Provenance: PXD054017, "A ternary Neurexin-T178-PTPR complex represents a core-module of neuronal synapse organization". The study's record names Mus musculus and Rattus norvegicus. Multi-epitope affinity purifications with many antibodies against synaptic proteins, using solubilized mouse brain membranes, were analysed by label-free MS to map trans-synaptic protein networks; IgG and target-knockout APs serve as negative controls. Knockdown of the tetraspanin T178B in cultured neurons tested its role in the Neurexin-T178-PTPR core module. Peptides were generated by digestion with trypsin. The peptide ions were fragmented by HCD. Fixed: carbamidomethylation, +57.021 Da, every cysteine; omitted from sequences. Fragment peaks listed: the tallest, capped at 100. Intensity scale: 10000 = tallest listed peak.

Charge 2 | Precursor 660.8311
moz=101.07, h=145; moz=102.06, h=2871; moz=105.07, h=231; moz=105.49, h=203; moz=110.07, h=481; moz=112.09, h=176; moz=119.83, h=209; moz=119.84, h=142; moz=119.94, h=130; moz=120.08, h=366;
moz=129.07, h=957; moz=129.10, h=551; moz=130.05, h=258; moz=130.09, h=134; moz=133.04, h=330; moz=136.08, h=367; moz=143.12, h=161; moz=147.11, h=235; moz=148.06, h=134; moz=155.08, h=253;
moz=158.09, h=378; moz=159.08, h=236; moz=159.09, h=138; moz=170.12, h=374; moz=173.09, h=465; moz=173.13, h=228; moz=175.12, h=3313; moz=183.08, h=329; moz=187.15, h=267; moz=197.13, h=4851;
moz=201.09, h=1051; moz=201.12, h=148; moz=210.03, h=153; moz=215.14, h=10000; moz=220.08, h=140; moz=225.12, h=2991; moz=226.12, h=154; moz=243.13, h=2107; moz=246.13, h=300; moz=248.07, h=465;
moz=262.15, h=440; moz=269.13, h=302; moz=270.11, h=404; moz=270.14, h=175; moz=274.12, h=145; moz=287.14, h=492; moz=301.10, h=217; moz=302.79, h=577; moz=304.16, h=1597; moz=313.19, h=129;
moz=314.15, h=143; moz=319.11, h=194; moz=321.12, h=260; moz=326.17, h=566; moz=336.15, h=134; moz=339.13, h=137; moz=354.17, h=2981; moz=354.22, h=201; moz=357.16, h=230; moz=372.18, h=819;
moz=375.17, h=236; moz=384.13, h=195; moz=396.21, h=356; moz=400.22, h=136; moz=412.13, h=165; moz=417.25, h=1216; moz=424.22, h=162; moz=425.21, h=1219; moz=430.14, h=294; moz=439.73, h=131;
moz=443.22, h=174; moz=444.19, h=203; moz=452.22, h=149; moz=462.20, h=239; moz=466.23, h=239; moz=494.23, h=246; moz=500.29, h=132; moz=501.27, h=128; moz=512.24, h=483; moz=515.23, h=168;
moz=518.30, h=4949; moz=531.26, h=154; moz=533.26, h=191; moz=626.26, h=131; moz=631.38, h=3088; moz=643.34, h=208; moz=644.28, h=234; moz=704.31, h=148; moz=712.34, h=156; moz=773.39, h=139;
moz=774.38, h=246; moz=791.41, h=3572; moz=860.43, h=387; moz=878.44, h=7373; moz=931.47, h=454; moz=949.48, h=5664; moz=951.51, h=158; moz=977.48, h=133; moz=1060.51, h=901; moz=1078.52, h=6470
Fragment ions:
- 175.12: y1
- 304.16: y2
- 417.25: y3
- 518.30: y4
- 631.38: y5
- 791.41: y6
- 396.21: y6++
- 878.44: y7
- 439.73: y7++
- 949.48: y8
- 1078.52: y9
- 243.13: b2
- 372.18: b3
- 443.22: b4
- 158.09: y1-NH3
- 287.14: y2-NH3
- 400.22: y3-NH3
- 500.29: y4-H2O
- 501.27: y4-NH3
- 860.43: y7-H2O
- 931.47: y8-H2O
- 466.23: y8-H2O++
- 1060.51: y9-H2O
- 225.12: b2-H2O
- 354.17: b3-H2O
- 425.21: b4-H2O
- 512.24: b5-H2O
- 102.06: a1
- 215.14: a2
- 159.08: AS internal
- 173.09: EA-CO internal
- 183.08: EA-H2O internal
- 201.09: EA internal
- 220.08: SC-CO internal
- 246.13: CI-CO internal
- 248.07: SC internal
- 274.12: CI internal
- 301.10: ASC-H2O internal
- 319.11: ASC internal
- 357.16: CIT-H2O internal
- 375.17: CIT internal
- 462.20: SCIT internal
- 112.09: Imm-R-NH3
- 133.04: Imm-C(cam)
Putative peptide: EIEASCITIER - confident, 99%
Modified residues: only the fixed ones; Molecular formula: C54H93N15O21S; Monoisotopic mass: 1319.6391 Da; Mass error: +6.5 ppm; Share of listed intensity explained: 79%; Cleavages seen: 9 of 10; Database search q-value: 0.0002